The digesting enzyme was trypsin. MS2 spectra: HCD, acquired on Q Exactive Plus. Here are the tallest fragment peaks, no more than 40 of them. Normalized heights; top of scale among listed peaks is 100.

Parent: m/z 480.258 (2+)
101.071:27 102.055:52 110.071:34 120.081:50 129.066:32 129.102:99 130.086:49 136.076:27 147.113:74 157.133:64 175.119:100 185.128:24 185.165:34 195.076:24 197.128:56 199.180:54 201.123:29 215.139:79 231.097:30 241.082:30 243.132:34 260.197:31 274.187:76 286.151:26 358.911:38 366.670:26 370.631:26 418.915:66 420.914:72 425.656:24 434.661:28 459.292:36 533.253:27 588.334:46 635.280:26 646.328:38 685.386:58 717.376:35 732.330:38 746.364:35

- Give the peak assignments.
  101.071: immonium Q, 102.055: a1, 129.102: y1-H2O, 130.086: y1-NH3, 147.113: y1, 215.139: a2, 243.132: b2, 533.253: y4, 646.328: y5, 717.376: y6

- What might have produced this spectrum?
  ELALQEEK
Assignment confidence: 85%
Next best: none

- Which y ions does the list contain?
  y1, y4, y5 and y6.

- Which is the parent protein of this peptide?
  AP-1 complex-associated regulatory protein (AP1AR, Q63HQ0), residues 94 to 101.

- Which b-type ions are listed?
  b2.

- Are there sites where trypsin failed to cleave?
  Missed sites: 0.